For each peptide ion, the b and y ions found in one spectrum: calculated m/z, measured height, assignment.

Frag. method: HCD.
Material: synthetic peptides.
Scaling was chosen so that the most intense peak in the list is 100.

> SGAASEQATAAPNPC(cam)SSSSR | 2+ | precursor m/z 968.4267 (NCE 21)
991.426,100[y(9)]  1062.463,60[y(10)]  945.427,48[b(11)]  874.390,25[b(10)]  1234.548,22[y(12)]  1133.500,19[y(11)]  780.331,18[y(7)]  702.305,14[b(8)]
1305.585,13[y(13)]  803.353,12[b(9)]  1156.523,8[b(13)]  1433.644,8[y(14)]  631.268,7[b(7)]  503.210,5[b(6)]  523.247,4[y(5)]  825.363,4[y(16) 2+]
349.183,3[y(3)]  860.881,3[y(17) 2+]  436.215,3[y(4)]  1562.686,3[y(15)]  374.167,3[b(5)]  287.135,3[b(4)]  781.847,2[y(15) 2+]  894.373,2[y(8)]
262.151,2[y(2)]  175.119,1[y(1)]

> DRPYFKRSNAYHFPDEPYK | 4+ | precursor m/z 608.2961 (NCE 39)
147.113,100[y(1)]  407.229,78[y(3)]  699.849,52[b(11) 2+]  310.176,44[y(2)]  272.135,40[b(2)]  748.351,25[y(6)]  618.318,22[b(10) 2+]  768.379,21[b(12) 2+]
582.799,15[b(9) 2+]  651.298,15[y(5)]  532.251,13[b(4)]  512.588,8[b(12) 3+]  536.271,8[y(4)]  525.778,7[b(8) 2+]  374.679,6[y(6) 2+]  679.320,6[b(5)]
720.350,5[y(17) 3+]  963.516,5[b(7)]  482.262,5[b(7) 2+]

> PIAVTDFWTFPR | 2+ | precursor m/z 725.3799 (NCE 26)
282.181,100[b(3)]  1239.616,89[y(10)]  211.144,83[b(2)]  1069.510,76[y(8)]  381.250,49[b(4)]  1168.579,32[y(9)]  968.462,24[y(7)]  853.436,20[y(6)]
272.172,20[y(2)]  706.367,19[y(5)]  419.240,15[y(3)]  520.288,15[y(4)]  597.324,11[b(6)]  482.297,11[b(5)]  1352.700,7[y(11)]  744.393,5[b(7)]
676.854,3[y(11) 2+]  1031.520,3[b(9)]  930.472,3[b(8)]  175.119,2[y(1)]  535.259,2[y(8) 2+]  1178.588,2[b(10)]  620.311,1[y(10) 2+]  584.793,1[y(9) 2+]

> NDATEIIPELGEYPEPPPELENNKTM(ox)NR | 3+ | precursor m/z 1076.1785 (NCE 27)
1235.581,100[y(21) 2+]  778.380,77[y(13) 2+]  644.289,63[b(6)]  531.205,41[b(5)]  779.383,39[y(6)]  230.077,30[b(2)]  301.114,30[b(3)]  1292.123,26[y(22) 2+]
757.373,26[b(7)]  1556.743,26[y(27) 2+]  1555.753,22[y(13)]  891.428,21[y(15) 2+]  402.162,20[b(4)]  972.960,12[y(16) 2+]  729.854,12[y(12) 2+]  1065.992,10[y(18) 2+]
1781.849,9[y(15)]  1122.534,8[y(19) 2+]  1458.701,8[y(12)]  175.119,7[y(1)]  893.426,7[y(7)]  537.245,5[y(4)]  1361.648,5[y(11)]  1096.552,5[b(10)]
1022.468,4[y(8)]

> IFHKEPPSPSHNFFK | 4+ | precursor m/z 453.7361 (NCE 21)
517.928,100[y(13) 3+]  566.951,72[y(14) 3+]  386.529,46[y(10) 3+]  579.291,43[y(10) 2+]  530.764,31[y(9) 2+]  328.182,23[b(5) 2+]  438.722,22[y(7) 2+]  376.708,21[b(6) 2+]
655.356,12[b(5)]  261.160,12[b(2)]  482.238,10[y(8) 2+]  555.293,8[y(4)]  457.898,7[b(12) 3+]  472.242,7[y(12) 3+]  468.751,6[b(8) 2+]  419.884,6[b(11) 3+]
506.921,6[b(13) 3+]  398.219,6[b(3)]  876.436,5[y(7)]  526.314,4[b(4)]  147.113,4[y(1)]  441.250,4[y(3)]  425.235,3[b(7) 2+]  555.944,3[b(14) 3+]
707.859,3[y(12) 2+]  346.679,2[y(5) 2+]  294.181,2[y(2)]  560.793,2[b(10) 2+]  692.352,2[y(5)]  629.322,2[b(11) 2+]  263.660,1[b(4) 2+]  354.179,1[y(9) 3+]
759.878,1[b(13) 2+]  779.383,1[y(6)]  643.812,1[y(11) 2+]  963.468,1[y(8)]  390.195,1[y(6) 2+]  292.817,1[y(7) 3+]  1060.521,1[y(9)]  278.150,1[y(4) 2+]

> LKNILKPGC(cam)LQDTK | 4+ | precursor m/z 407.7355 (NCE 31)
248.160,100[y(2)]  147.113,43[y(1)]  363.187,41[y(3)]  242.186,38[b(2)]  491.246,29[y(4)]  469.313,28[b(4)]  356.229,23[b(3)]  582.397,16[b(5)]
604.330,13[y(5)]  512.802,12[b(9) 2+]  523.769,8[y(9) 2+]  459.721,8[y(8) 2+]  918.435,8[y(8)]  432.787,6[b(8) 2+]  246.127,4[y(4) 2+]  821.382,3[y(7)]
710.492,2[b(6)]  1024.597,2[b(9)]  355.750,2[b(6) 2+]  291.702,2[b(5) 2+]  580.311,1[y(10) 2+]  302.669,1[y(5) 2+]  342.204,1[b(9) 3+]

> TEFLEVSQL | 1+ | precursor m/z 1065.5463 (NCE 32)
378.166,100[b(3)]  231.098,66[b(2)]  620.293,57[b(5)]  491.250,55[b(4)]  719.361,17[b(6)]  260.160,14[y(2)]  347.193,13[y(3)]

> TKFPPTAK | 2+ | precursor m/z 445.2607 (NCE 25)
660.372,100[y(6)]  513.303,58[y(5)]  230.150,37[b(2)]  377.218,22[b(3)]  394.737,9[y(7) 2+]  416.250,5[y(4)]  147.113,3[y(1)]  743.409,2[b(7)]
330.689,1[y(6) 2+]  218.150,1[y(2)]  319.198,1[y(3)]  788.466,1[y(7)]  474.271,1[b(4)]  672.372,1[b(6)]

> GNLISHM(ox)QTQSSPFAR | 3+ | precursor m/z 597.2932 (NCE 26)
664.341,100[y(6)]  753.362,95[y(13) 2+]  696.820,88[y(12) 2+]  490.277,65[y(4)]  172.072,60[b(2)]  285.156,52[b(3)]  809.904,45[y(14) 2+]  792.400,44[y(7)]
577.309,35[y(5)]  653.304,22[y(11) 2+]  245.642,17[y(4) 2+]  893.448,15[y(8)]  499.740,13[b(9) 2+]  897.425,9[b(8)]  398.240,8[b(4)]  175.119,7[y(1)]
998.472,7[b(9)]  563.769,7[b(10) 2+]  1168.542,6[y(10)]  1021.506,5[y(9)]  289.158,4[y(5) 2+]  393.224,4[y(3)]  449.216,4[b(8) 2+]  447.227,2[y(8) 2+]
584.774,2[y(10) 2+]  607.285,2[b(11) 2+]  396.704,1[y(7) 2+]

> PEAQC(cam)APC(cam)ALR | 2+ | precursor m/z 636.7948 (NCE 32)
227.103,100[b(2)]  616.324,84[y(5)]  1046.487,71[y(9)]  847.391,66[y(7)]  298.140,50[b(3)]  175.119,47[y(1)]  975.450,38[y(8)]  687.361,35[y(6)]
1175.530,20[y(10)]  426.198,18[b(4)]  519.271,9[y(4)]  488.229,7[y(8) 2+]